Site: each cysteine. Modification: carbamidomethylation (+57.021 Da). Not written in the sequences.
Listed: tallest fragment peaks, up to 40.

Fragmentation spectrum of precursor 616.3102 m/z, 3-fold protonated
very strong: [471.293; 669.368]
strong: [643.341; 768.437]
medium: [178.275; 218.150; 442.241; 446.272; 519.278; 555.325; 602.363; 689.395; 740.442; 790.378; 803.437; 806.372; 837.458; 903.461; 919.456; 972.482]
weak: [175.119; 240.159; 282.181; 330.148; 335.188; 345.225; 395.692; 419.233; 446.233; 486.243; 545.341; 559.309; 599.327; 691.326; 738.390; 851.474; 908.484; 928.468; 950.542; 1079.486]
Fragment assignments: {"y(2) +AK": 218.150, "y(5) +PGV": 471.293, "y(7) +GD": 643.341, "y(8) +M[Dioxidation]": 806.372, "y(9) +L": 919.456, "y(10) +C": 1079.486, "b(4)": 442.241, "b(5) +I": 555.325, "b(6) +N": 669.368, "b(6)^2+": 335.188, "b(7) +V": 768.437, "b(8) +C": 928.468, "a(7)": 740.442}
Possible peptides:
* IRGDINVCLM[Dioxidation]GDPGVAK, probability 0.90
Modified residues: dioxidation on M10
Error: +0.6 ppm
Intensity explained: 56%
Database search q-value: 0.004
Organism: Saccharomyces cerevisiae
Observed mass: 1845.909 Da
Order taken from the database: I1-D4, G11-D12, P13-V15, A16-K17

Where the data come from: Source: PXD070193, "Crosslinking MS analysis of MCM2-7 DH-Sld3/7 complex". The sample comes from Saccharomyces cerevisiae. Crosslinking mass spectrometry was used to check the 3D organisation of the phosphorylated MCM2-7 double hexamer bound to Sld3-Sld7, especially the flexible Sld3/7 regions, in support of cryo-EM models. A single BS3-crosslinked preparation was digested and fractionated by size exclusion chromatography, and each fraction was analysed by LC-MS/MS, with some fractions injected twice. Conditions of this sample: run type: fraction series; material: purified MCM2-7 double hexamer-Sld3/Sld7 protein complex; treatment: BS3 crosslinking; dose: 5 mM BS3; extract: tryptic peptides, size exclusion enriched crosslinked peptides; fraction: SEC fraction 9. Protein cleavage by trypsin. Spectra from Orbitrap Fusion Lumos.